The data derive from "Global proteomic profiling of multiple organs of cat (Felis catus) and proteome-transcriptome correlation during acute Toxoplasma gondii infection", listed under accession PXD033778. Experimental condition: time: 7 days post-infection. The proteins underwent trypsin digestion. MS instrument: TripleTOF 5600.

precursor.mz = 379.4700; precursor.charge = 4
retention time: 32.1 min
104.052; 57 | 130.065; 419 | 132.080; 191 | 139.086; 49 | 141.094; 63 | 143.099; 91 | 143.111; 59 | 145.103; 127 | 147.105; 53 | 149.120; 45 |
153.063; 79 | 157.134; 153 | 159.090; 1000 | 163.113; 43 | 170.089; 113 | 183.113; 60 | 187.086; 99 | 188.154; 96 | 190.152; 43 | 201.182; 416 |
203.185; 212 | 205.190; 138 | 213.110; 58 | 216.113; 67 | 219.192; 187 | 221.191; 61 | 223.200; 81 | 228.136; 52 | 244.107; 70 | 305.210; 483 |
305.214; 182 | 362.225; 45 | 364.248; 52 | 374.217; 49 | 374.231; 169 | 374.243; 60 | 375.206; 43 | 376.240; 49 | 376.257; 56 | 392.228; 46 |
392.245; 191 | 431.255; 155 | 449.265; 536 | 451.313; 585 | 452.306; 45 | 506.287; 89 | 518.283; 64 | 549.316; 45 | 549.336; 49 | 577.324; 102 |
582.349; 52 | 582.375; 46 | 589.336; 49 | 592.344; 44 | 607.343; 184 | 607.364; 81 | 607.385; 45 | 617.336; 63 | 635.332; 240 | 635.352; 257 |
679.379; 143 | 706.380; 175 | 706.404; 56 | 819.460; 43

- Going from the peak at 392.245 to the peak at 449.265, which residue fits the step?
  The gap comes to 57.020. The residue that fits is glycine (G), residue mass 57.021.

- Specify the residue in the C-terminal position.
  K, that is, lysine.

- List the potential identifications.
  [+304.2054]-SGWALNMK[+304.2054] [0.99]

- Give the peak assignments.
  159.090 [W immonium] | 451.313 [y1+] | 449.265 [b2+] | 305.210 [intact tag] | 635.352 [b3+] | 392.245 [b1+] | 607.343 [a3+] | 706.380 [b4+] | 431.255 [b2-H2O+] | 679.379 [y3-NH3+] | 617.336 [b3-H2O+] | 104.052 [M immonium] | 364.248 [a1+] | 582.349 [y2+] | 819.460 [b5+]

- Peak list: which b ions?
  b1, b2, b3, b4 and b5.

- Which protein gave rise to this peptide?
  Tyrosine-protein kinase (CSK, A0ABI8A1D8), residues 186 to 193.